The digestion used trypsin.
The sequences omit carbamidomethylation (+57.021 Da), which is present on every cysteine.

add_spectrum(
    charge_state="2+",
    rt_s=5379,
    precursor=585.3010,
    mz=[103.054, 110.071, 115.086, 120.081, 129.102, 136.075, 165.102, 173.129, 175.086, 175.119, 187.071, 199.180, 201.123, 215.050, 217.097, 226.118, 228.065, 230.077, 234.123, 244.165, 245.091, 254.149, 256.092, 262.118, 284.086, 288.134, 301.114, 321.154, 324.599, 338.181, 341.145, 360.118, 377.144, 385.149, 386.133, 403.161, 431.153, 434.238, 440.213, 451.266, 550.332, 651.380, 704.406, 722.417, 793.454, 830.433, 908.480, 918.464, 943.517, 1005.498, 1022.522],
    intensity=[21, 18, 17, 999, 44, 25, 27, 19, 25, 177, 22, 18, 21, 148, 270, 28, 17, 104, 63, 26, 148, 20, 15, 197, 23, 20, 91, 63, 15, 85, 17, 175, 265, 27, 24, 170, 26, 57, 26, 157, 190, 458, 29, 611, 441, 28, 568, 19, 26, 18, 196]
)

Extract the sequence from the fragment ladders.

A precursor at m/z 585.3010 with charge 2+ means a neutral mass of 1168.587 Da.

From the C-terminus, the y series, with water plus one proton (19.018) as its origin:
y1 175.119: +156.101 = R
y2 338.181: +163.062 = Y
y3 451.266: +113.085 = L/I
y4 550.332: +99.066 = V
y5 651.380: +101.048 = T
y6 722.417: +71.037 = A
y7 793.454: +71.037 = A
y8 908.480: +115.026 = D
y9 1022.522: +114.042 = N
Subtract the last y ion from the whole peptide (MH+): 147.07 = F

Take a proton (1.007) as the start and read the b series from the N-terminus:
b2 262.118: +261.111 = a mass that would fit F + N
b3 377.144: +115.026 = D

The match is the peptide FNDAATVLYR. Its calculated mass is 1168.588 Da. Caveat: nothing in these steps tells L from I.

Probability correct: 99%
Interpreted peaks: immonium F 120.081, immonium Y 136.075, internal-TV-CO 173.129, y1 175.119, internal-DA 187.071, internal-TV 201.123, internal-ND 230.077, a2 234.123, b2-NH3 245.091, b2 262.118, internal-NDA 301.114, y2-NH3 321.154, y2 338.181, b3-NH3 360.118, b3 377.144, b4-NH3 431.153, y3-NH3 434.238, y3 451.266, y4 550.332, y5 651.380, y6-H2O 704.406, y6 722.417, y7 793.454, y8 908.480, y9-NH3 1005.498, y9 1022.522